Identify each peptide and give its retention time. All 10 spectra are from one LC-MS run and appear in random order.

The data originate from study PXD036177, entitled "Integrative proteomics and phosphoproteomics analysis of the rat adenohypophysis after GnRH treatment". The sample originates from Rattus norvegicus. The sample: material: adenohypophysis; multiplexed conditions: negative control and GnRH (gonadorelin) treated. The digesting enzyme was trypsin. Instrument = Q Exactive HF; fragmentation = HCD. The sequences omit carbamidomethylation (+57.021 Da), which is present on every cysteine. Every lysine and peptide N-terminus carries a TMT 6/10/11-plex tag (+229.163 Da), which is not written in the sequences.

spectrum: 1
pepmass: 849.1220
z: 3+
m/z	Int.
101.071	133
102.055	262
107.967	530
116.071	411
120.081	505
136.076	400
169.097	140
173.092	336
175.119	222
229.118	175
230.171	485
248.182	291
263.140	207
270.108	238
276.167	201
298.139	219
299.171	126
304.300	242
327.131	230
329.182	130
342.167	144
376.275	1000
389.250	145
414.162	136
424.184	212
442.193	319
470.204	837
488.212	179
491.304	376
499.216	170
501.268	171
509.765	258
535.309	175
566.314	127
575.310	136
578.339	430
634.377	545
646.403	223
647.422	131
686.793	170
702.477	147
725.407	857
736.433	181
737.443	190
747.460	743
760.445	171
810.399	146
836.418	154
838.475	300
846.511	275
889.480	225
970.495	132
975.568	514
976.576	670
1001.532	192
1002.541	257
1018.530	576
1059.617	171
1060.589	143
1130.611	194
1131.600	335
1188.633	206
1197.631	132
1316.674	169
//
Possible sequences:
1) TTTLNEELGQVEYIFSDK (confidence 0.99)
Ion assignments:
- 376.28: y1
- 725.41: y4
- 1018.53: b7
- 120.08: imm(F)
- 230.17: intact tag
- 578.34: y3
- 136.08: imm(Y)
- 491.30: y2
- 1131.60: b8
- 838.48: y5
- 102.06: imm(E)
- 889.48: b6
- 646.40: b4
- 1188.63: b9
- 1130.61: y7
- 1001.53: y6
- 760.45: b5
- 1316.67: b10
- 101.07: imm(Q)
- 329.18: int(TLN)
- 299.17: int(LGQ)
RT: 53.3 min

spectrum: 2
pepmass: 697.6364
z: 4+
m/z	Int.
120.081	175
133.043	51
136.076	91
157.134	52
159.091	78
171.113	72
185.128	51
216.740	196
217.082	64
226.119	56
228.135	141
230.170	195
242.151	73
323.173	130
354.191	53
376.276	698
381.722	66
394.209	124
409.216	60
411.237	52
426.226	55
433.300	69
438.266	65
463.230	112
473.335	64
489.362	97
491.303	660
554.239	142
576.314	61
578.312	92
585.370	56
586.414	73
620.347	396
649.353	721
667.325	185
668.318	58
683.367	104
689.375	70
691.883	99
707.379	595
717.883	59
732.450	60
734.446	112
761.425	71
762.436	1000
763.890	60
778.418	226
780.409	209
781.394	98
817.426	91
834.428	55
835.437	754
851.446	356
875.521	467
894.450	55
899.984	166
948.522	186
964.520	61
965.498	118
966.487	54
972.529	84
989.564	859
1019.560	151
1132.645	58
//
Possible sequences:
1) NFSAIINPPQACILAIGASEDK (confidence 0.99)
Ion assignments:
- 762.44: b5
- 989.56: b7
- 835.44: y6
- 649.35: b4
- 376.28: y1
- 491.30: y2
- 707.38: y4
- 875.52: b6
- 620.35: y3
- 778.42: y5
- 230.17: intact tag
- 948.52: y7
- 667.33: int(PPQACI)
- 120.08: imm(F)
- 899.98: y15²⁺
- 1019.56: y8
- 554.24: int(PPQAC)
- 228.14: int(IN)
- 323.17: int(PPQ)
- 394.21: int(PPQA)
- 734.45: a5
- 578.31: b3
- 817.43: y6-H2O
- 972.53: b7-NH3
- 242.15: int(AIG)
- 171.11: int(IG)
- 217.08: int(SE)
- 409.22: y6-H2O²⁺
- 1132.65: y9
- 226.12: int(PQ)
- 354.19: y4²⁺
- 157.13: int(AI-CO)
- 133.04: imm(C(cam))
- 185.13: int(AI)
RT: 50.7 min

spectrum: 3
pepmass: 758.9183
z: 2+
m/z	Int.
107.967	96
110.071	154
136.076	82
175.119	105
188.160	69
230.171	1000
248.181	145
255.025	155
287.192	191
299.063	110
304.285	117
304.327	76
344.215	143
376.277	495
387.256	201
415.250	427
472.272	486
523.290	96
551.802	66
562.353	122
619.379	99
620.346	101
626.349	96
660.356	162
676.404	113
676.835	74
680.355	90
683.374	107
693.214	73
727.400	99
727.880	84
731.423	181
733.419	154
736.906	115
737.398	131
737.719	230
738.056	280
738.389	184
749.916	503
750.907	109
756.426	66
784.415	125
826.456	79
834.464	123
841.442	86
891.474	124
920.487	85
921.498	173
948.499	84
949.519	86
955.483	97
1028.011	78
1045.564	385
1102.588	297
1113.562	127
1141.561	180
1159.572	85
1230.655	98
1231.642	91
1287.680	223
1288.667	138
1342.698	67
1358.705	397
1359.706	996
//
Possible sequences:
1) GGAGPGGTGGGWK (confidence 0.99)
Ion assignments:
- 230.17: intact tag
- 749.92: precursor-H2O²⁺
- 376.28: y1
- 472.27: b4
- 415.25: b3
- 1045.56: y9
- 1102.59: y10
- 387.26: a3
- 287.19: b1
- 1141.56: b12
- 733.42: y5
- 344.22: b2
- 1113.56: a12
- 784.42: b8
- 891.47: y7
- 834.46: y6
- 562.35: y2
- 676.40: y4
- 683.37: b7
- 619.38: y3
- 1230.66: y12
- 955.48: b11
- 523.29: y9²⁺
- 626.35: b6
- 841.44: b9
- 948.50: y8
- 756.43: a8
- 551.80: y10²⁺
RT: 25.3 min

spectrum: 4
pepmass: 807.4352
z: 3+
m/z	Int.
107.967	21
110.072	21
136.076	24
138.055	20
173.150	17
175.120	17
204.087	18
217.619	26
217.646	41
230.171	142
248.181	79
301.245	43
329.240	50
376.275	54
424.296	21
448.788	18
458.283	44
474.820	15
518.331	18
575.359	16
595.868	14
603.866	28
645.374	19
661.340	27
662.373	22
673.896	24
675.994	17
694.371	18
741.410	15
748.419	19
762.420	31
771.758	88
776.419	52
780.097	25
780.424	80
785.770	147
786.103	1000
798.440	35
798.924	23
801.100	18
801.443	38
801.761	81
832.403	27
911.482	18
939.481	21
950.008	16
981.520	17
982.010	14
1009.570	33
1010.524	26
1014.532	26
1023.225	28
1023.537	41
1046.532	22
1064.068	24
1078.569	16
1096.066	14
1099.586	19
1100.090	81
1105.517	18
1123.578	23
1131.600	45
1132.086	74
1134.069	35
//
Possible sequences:
1) VEGFNYAGM(ox)GNSTNKK (confidence 0.99)
Ion assignments:
- 786.10: precursor-CH4SO³⁺
- 230.17: intact tag
- 801.76: precursor-NH3³⁺
- 376.28: y1
- 776.42: b5
- 329.24: b1
- 458.28: b2
- 301.25: a1
- 801.44: precursor-H2O³⁺
- 603.87: y7²⁺
- 1014.53: y15-CH4SO²⁺
- 1010.52: b7
- 136.08: imm(Y)
- 1046.53: y15²⁺
- 662.37: b4
- 939.48: b6
- 424.30: y3²⁺
- 748.42: a5
- 518.33: y5²⁺
- 911.48: a6
- 575.36: y6²⁺
- 950.01: y14-CH4SO²⁺
- 741.41: y10²⁺
- 474.82: y4²⁺
- 982.01: y14²⁺
RT: 30.3 min

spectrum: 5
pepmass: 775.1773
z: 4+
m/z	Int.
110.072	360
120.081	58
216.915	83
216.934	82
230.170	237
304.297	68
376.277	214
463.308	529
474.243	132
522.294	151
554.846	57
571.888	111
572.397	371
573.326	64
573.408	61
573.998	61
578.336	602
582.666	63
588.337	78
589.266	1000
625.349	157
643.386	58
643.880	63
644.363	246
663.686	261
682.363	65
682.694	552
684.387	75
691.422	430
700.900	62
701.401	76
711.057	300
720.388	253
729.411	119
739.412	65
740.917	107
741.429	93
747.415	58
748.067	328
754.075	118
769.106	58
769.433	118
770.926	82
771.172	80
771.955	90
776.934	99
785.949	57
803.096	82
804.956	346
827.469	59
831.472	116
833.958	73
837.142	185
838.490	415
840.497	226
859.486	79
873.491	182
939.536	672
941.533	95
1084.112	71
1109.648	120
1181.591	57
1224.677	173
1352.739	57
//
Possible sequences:
1) EDDPKPVGALAGHQDGITFIDSK (confidence 0.99)
Ion assignments:
- 589.27: b3
- 939.54: y6
- 578.34: y3
- 682.69: b16³⁺
- 463.31: y2
- 691.42: y4
- 838.49: y5
- 110.07: imm(H)
- 804.96: b12²⁺
- 663.69: b15³⁺
- 720.39: b17³⁺
- 230.17: intact tag
- 376.28: y1
- 837.14: y20³⁺
- 873.49: b13²⁺
- 1224.68: y9
- 625.35: b14³⁺
- 522.29: b5²⁺
- 474.24: b2
- 1109.65: y8
- 754.08: b18³⁺
- 740.92: b10²⁺
- 770.93: precursor-NH3⁴⁺
- 803.10: b19³⁺
- 771.17: precursor-NH3⁴⁺ 13C
- 684.39: b9²⁺
- 582.67: b13³⁺
- 120.08: imm(F)
- 1352.74: y10
RT: 42.3 min

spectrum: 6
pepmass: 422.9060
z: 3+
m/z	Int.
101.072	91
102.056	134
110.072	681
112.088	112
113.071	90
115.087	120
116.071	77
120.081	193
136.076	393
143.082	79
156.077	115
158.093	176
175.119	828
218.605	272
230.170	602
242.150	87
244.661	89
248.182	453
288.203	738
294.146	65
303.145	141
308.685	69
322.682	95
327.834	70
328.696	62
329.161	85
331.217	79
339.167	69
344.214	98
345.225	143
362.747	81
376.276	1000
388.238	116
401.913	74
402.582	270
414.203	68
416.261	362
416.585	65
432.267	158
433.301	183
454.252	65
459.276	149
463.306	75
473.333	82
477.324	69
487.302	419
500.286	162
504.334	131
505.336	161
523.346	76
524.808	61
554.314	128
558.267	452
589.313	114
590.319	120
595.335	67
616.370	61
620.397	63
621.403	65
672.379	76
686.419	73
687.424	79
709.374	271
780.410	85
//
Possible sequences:
1) TTYGGAAAAVR (confidence 0.99)
Ion assignments:
- 175.12: y1
- 230.17: intact tag
- 487.30: y5
- 136.08: imm(Y)
- 416.26: y4
- 709.37: b5
- 158.09: y1-NH3
- 432.27: b2
- 345.23: y3
- 112.09: imm(R-NH3)
- 242.15: int(AAV)
- 780.41: b6
- 331.22: b1
- 672.38: y8
- 595.34: b3
RT: 19.2 min

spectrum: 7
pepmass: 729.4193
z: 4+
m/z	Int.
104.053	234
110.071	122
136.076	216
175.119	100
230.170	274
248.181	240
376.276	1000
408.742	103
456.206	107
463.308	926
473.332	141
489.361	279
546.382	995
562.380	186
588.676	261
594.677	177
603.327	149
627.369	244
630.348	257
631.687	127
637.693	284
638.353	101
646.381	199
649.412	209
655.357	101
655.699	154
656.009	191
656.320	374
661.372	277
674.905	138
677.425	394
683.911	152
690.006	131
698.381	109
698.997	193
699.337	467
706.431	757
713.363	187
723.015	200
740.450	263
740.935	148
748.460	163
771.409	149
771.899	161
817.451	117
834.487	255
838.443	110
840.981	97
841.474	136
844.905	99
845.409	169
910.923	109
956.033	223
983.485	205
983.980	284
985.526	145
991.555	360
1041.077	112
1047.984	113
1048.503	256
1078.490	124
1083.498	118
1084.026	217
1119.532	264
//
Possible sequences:
1) KEEALHSIISNTEAVQGSVSK (confidence 0.99)
Ion assignments:
- 376.28: y1
- 463.31: y2
- 706.43: y5
- 991.56: b14²⁺
- 637.69: b13³⁺
- 661.37: b14³⁺
- 230.17: intact tag
- 740.45: b9²⁺
- 834.49: y6
- 627.37: b7²⁺
- 956.03: b13²⁺
- 649.41: y4
- 562.38: y3
- 594.68: b12³⁺
- 683.91: b8²⁺
- 674.91: b8-H2O²⁺
- 110.07: imm(H)
- 1041.08: b15²⁺
- 408.74: y6-H2O²⁺
- 840.98: b11²⁺
RT: 42.1 min

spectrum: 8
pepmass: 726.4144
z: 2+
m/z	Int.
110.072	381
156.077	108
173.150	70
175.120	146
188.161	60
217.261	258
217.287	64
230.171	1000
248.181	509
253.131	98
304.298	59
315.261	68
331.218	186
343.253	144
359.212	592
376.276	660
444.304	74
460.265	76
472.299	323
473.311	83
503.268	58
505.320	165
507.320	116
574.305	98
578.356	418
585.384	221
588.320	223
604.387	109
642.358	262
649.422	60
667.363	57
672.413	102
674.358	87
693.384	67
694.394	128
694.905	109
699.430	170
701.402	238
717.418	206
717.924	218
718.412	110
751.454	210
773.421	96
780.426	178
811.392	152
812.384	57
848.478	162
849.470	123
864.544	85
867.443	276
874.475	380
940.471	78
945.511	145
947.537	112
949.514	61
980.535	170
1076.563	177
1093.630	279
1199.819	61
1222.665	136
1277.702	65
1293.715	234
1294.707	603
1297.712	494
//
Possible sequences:
1) ELLSSDAMK (confidence 0.99)
Ion assignments:
- 230.17: intact tag
- 376.28: y1
- 359.21: b1
- 578.36: y3
- 874.48: b6
- 472.30: b2
- 1093.63: y8
- 867.44: y6
- 585.38: b3
- 717.92: precursor-H2O²⁺ 13C
- 717.42: precursor-H2O²⁺
- 331.22: a1
- 780.43: y5
- 1076.56: b8
- 980.54: y7
- 945.51: b7
- 507.32: y2
- 672.41: b4
- 444.30: a2
- 693.38: y4
RT: 36.7 min

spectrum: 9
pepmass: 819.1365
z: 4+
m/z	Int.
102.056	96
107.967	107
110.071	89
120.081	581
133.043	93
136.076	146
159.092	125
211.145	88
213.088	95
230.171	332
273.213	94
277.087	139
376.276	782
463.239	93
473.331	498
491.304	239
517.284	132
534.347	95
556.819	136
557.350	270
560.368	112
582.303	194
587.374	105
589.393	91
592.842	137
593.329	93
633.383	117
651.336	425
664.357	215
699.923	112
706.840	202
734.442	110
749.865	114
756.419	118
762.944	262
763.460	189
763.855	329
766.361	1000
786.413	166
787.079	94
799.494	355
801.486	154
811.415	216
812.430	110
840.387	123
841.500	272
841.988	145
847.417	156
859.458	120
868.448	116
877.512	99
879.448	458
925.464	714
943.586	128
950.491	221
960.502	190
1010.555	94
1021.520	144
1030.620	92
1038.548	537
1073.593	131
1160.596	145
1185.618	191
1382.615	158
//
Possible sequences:
1) ATDFFGGIFM(ox)NNTTDVEM(ox)AAIDCDK (confidence 0.99)
Ion assignments:
- 766.36: y4
- 376.28: y1
- 925.46: b7
- 120.08: imm(F)
- 1038.55: b8
- 879.45: y5
- 651.34: y3
- 230.17: intact tag
- 491.30: y2
- 950.49: y6
- 811.42: b5
- 664.36: b4
- 1185.62: b9
- 1021.52: y7
- 277.09: int(EM(ox))
- 517.28: b3
- 868.45: b6
- 102.06: imm(E)
- 1010.56: a8
- 273.21: a1
- 133.04: imm(C(cam))
RT: 50.9 min

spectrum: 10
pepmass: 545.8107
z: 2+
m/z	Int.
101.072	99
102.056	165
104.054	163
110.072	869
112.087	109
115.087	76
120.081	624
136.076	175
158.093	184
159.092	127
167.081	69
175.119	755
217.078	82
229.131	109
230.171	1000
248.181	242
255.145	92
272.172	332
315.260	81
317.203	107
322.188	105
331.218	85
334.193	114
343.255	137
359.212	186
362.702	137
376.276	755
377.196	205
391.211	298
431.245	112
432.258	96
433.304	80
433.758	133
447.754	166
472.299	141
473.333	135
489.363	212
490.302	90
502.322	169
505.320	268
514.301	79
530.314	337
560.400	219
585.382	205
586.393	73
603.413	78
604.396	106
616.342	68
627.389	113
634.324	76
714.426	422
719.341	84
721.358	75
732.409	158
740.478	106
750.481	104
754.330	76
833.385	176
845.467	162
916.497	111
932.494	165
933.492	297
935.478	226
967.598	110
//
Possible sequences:
1) ELLEMAR (confidence 0.98)
Ion assignments:
- 230.17: intact tag
- 175.12: y1
- 714.43: b4
- 585.38: b3
- 377.20: y3
- 359.21: b1
- 158.09: y1-NH3
- 102.06: imm(E)
- 104.05: imm(M)
- 845.47: b5
- 732.41: y6
- 472.30: b2
- 916.50: b6
- 112.09: imm(R-NH3)
- 229.13: y2-NH3
- 331.22: a1
RT: 36.5 min